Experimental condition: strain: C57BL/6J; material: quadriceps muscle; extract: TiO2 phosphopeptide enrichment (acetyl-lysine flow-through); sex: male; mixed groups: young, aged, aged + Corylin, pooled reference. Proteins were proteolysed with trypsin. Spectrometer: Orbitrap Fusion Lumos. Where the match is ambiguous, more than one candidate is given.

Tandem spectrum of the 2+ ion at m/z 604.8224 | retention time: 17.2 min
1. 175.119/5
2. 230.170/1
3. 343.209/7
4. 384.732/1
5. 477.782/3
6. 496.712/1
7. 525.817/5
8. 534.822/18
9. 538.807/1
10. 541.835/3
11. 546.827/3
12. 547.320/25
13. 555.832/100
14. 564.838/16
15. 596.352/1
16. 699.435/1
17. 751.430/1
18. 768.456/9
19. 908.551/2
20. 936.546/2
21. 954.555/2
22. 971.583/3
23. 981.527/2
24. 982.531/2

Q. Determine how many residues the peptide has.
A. The peptide is 8 residues long.

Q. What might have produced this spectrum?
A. [+229.1629]-ERALS[+79.9663]PAR (confidence 99%)

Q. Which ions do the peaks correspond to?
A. y1 175.12; whole tag 230.17; y3 343.21; b5-H3PO4 2+ 384.73; precursor-H3PO4 2+ 555.83; y6-H3PO4 596.35; b4 699.44; b5-H3PO4 768.46; b7-H3PO4 936.55